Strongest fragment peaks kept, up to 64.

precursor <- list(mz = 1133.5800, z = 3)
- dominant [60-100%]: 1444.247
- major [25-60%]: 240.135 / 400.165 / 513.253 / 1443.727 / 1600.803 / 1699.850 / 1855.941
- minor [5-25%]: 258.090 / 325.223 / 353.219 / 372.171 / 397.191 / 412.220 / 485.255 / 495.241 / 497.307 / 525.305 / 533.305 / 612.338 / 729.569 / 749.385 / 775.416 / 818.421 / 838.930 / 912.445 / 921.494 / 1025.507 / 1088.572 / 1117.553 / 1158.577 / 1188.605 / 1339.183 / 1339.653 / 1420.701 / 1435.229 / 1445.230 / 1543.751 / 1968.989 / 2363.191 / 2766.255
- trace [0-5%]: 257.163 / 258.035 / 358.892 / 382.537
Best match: C[Carbamidomethyl]PAALPLSNLYETLGVVGSTTTQLYTDRTEK
Estimated confidence: high, 90%
PTMs: carbamidomethylation on C1
Molecular formula: C148H240N38O51S
Precursor error: +3.1 ppm
From protein: Transforming growth factor-beta-induced protein ig-h3 (TGFBI, Q15582)
Precursor neutral mass: 3397.718 Da
Residues the ladder does not order: C1-P2, P6-T13, L14-G15, V17-G18, S19-Q23, T26-D27, R28-K31
Matched peaks: 240.135 int(PAA), 258.090 b2, 353.219 int(PAAL), 372.171 a4, 400.165 b4, 412.220 int(PLSN), 485.255 a5, 495.241 b5-H2O, 513.253 b5, 525.305 int(PLSNL), 533.305 y4, 749.385 y6, 912.445 y7, 1025.507 y8, 1435.229 y26-NH3^2, 1443.727 y26^2, 1543.751 y13, 1600.803 b15, 1699.850 b16, 1855.941 b18, 1968.989 y18

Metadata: Taxon: Homo sapiens. Experimental condition: material: colon mucosa biopsy (sigmoid); clinical group: ulcerative colitis (non-inflamed tissue); method: nanoLC C18, Q Exactive Plus, positive DDA, label-free. Spectra were acquired by HCD fragmentation.